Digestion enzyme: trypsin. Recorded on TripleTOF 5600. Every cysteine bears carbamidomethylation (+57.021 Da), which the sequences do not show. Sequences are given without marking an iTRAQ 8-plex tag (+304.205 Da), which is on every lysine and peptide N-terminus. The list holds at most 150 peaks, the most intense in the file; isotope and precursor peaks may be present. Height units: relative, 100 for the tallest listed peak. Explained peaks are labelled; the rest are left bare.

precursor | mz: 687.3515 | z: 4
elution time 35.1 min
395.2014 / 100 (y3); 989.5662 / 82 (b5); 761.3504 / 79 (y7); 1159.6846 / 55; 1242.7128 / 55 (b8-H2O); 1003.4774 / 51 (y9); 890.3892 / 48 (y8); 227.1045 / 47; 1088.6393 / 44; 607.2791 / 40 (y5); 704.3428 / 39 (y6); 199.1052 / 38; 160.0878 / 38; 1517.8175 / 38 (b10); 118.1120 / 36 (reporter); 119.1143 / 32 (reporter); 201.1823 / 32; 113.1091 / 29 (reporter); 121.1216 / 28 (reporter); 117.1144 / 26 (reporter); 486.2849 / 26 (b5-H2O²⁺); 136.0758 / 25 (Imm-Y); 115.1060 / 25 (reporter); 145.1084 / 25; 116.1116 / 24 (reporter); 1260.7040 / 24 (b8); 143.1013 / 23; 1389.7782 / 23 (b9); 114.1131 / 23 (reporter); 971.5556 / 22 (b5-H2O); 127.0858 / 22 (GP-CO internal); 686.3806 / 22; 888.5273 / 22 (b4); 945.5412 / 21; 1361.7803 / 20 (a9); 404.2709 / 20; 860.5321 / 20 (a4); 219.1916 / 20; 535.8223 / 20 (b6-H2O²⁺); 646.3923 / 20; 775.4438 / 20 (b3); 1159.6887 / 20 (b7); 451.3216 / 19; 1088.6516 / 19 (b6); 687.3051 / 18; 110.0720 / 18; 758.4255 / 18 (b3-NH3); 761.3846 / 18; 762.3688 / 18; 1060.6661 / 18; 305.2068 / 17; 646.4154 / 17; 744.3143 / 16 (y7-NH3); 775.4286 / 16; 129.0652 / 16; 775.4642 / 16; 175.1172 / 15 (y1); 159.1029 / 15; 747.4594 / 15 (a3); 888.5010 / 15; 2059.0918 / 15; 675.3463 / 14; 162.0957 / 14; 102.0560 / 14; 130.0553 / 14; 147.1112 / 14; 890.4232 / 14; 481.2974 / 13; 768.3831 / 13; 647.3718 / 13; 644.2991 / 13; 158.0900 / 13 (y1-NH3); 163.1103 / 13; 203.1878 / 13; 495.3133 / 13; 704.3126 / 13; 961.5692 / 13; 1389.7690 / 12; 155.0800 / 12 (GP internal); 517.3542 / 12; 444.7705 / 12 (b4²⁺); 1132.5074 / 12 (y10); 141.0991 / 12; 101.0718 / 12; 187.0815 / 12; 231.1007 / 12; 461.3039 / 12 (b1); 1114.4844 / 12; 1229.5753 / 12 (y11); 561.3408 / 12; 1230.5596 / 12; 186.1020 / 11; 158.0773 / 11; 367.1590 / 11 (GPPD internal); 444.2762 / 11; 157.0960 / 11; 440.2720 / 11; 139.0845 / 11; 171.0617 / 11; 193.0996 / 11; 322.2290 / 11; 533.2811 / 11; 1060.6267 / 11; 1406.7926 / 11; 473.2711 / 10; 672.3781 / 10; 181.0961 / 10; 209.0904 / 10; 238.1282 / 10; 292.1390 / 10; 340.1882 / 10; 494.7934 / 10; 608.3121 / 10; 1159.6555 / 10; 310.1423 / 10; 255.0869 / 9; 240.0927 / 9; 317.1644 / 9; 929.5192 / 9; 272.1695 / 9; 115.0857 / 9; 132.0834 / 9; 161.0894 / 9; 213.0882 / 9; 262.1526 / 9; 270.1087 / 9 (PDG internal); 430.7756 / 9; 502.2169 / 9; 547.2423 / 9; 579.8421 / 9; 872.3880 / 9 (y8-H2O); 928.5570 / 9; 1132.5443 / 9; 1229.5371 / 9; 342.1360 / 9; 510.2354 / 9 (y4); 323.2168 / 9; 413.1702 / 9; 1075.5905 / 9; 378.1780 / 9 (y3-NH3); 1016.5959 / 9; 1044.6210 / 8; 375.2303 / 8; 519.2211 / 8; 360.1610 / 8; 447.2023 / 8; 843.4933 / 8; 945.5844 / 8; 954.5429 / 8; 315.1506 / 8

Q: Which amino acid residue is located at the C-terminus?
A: Arginine, i.e. R.

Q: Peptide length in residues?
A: 21 residues.

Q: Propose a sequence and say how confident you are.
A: RWQLTVATEQPELEGPPDGYR
Assignment confidence: 99%
Next best: n/a